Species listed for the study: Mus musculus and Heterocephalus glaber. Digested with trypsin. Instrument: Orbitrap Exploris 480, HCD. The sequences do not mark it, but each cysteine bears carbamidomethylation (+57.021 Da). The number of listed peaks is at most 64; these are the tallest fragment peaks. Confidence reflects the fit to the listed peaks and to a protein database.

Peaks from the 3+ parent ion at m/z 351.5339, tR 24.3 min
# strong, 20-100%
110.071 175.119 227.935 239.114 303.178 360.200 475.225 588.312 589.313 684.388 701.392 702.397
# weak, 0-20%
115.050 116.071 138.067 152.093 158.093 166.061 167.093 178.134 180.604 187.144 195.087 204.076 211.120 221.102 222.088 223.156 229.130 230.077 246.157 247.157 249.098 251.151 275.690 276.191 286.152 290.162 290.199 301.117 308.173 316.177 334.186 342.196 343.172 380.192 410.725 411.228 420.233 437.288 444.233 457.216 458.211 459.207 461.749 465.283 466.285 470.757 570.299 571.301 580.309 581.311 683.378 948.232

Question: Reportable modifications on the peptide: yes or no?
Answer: Modifications to report: none.

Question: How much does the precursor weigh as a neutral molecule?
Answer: 1051.580 Da, where the mass equals 3 times (m/z − 1.00728).

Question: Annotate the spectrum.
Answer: 175.119: y1 +R, 246.157: y2 +A, 303.178: y3 +G, 152.093: y3++, 360.200: y4 +G, 180.604: y4++, 475.225: y5 +D, 588.312: y6 +L, 701.392: y7 +L, 465.283: b4, 158.093: y1-NH3, 229.130: y2-NH3, 286.152: y3-NH3, 343.172: y4-NH3, 457.216: y5-H2O, 570.299: y6-H2O, 683.378: y7-H2O, 342.196: y7-H2O++, 410.725: y8-H2O++, 334.186: b3-H2O, 187.144: a2, 437.288: a4, 115.050: GG internal, 211.120: TH-CO internal, 223.156: HL-CO internal, 230.077: DGG internal, 239.114: TH internal, 251.151: HL internal, 301.117: DGGA internal, 110.071: imm(H)

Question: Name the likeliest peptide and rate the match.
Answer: LTHLLDGGAR [very strong, 99%]

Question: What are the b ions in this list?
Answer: b4.

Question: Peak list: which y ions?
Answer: y1, y2, y3, y4, y5, y6 and y7.